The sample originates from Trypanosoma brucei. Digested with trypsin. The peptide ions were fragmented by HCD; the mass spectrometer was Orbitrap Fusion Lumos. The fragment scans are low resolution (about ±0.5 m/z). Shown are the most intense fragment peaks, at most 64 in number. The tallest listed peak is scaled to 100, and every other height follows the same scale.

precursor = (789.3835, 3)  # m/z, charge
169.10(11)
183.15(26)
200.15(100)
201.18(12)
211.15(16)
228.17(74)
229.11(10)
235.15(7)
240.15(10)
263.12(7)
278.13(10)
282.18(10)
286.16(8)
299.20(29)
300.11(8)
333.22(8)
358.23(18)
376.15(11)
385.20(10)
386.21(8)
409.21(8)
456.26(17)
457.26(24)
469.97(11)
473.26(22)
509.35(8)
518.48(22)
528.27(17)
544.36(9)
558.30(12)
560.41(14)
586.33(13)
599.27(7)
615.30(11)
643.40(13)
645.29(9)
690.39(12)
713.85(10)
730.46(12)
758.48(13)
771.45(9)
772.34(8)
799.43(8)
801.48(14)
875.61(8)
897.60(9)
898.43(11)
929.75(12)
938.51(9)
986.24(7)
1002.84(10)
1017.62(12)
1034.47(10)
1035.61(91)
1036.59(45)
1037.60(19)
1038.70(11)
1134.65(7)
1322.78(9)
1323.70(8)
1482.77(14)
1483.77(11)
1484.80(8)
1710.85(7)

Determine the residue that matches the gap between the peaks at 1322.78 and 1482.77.
Gap of 159.99 observed, consistent with residue mass 160.03 for cysteine (C) with carbamidomethylation.

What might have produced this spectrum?
NIAPIM(ox)DIC(cam)STVPHASDHLMK
Confidence in the match: confident
Alternatives: -

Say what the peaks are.
278.13 = y2, 528.27 = y4, 643.40 = y5, 730.46 = y6, 801.48 = y7, 938.51 = y8, 469.97 = y8^2, 1035.61 = y9, 518.48 = y9^2, 1134.65 = y10, 1322.78 = y12, 1482.77 = y13, 1710.85 = y15, 929.75 = y16^2, 986.24 = y17^2, 1034.47 = y18^2, 690.39 = y18^3, 713.85 = y19^3, 228.17 = b2, 299.20 = b3, 509.35 = b5, 771.45 = b7, 1017.62 = y9-18, 211.15 = b2-17, 282.18 = b3-17, 200.15 = a2, 1036.59 = y9 M+1, 1323.70 = y12 M+1, 1483.77 = y13 M+1

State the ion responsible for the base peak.
Ion a2 is the peak at m/z 200.15: the first 2 residues (NI), charge 1+, minus CO.